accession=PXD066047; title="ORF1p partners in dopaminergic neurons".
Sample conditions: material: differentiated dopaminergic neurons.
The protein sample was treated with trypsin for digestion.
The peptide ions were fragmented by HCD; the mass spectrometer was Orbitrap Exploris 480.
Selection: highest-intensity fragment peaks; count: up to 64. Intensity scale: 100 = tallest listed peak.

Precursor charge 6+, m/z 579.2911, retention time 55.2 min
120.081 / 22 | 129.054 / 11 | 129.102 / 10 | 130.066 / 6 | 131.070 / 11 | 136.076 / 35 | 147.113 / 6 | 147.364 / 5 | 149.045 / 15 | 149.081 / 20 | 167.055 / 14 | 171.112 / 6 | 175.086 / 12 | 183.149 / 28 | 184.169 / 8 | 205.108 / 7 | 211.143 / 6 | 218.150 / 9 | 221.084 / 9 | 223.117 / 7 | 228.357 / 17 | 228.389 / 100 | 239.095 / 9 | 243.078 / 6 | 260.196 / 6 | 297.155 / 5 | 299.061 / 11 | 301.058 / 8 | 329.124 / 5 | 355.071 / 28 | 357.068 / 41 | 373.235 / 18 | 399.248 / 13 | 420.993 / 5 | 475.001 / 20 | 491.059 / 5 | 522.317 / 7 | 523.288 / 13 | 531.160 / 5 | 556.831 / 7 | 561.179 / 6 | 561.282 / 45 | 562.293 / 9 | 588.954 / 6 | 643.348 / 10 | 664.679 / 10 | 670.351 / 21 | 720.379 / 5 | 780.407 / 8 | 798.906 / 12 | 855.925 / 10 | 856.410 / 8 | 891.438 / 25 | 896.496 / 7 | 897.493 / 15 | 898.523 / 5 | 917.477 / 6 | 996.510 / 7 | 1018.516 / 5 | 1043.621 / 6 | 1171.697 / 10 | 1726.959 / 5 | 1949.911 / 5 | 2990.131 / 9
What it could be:
  TPPAGVFYQGWSATPITN[+0.9840]GALGHDIHHPRGDAK isolated at M+1 (75%)
  TPPAGVFYQGWSATPITNGALGHDIHHPRGDAK isolated at M+2 (15%)
Either deamidation, or the instrument picked a heavier isotope.
Identified fragments for the first candidate:
136.076  Y immonium
120.081  F immonium
670.351  b7
523.288  b6
129.102  y1-H2O
643.348  y6
218.150  y2
780.407  y7
171.112  a2
917.477  y8
147.113  y1
1018.516  b10